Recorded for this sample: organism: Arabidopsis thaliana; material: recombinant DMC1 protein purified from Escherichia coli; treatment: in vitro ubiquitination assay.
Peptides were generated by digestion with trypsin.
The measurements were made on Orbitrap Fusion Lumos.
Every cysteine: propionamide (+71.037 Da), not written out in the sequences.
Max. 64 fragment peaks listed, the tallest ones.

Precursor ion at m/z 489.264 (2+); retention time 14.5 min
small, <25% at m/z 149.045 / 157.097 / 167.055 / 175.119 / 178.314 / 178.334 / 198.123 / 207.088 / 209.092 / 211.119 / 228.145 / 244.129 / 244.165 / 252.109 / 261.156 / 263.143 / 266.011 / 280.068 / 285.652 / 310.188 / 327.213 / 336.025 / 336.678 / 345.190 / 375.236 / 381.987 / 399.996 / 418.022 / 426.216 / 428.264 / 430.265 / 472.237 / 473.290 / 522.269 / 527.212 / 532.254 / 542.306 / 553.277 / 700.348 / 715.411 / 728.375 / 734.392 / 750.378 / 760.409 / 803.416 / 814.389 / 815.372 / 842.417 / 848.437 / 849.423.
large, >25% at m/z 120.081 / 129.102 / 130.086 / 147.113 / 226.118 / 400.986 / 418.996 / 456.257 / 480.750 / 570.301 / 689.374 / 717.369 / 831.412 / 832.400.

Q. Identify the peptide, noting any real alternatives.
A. ARVENFNK
P(correct): 0.99

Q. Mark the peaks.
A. 120.081: immonium F, 129.102: y_1-H2O, 130.086: y_1-NH3, 147.113: y_1, 211.119: b_2-NH3, 228.145: b_2, 244.129: y_2-NH3, 261.156: y_2, 285.652: b_5++, 310.188: b_3-NH3, 327.213: b_3, 428.264: a_4, 456.257: b_4, 480.750: precursor-NH3++, 522.269: y_4, 542.306: a_5, 553.277: b_5-NH3, 570.301: b_5, 689.374: a_6, 700.348: b_6-NH3, 717.369: b_6, 750.378: y_6, 803.416: a_7, 814.389: b_7-NH3, 831.412: b_7

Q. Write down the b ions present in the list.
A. b2, b3, b4, b5, b6 and b7.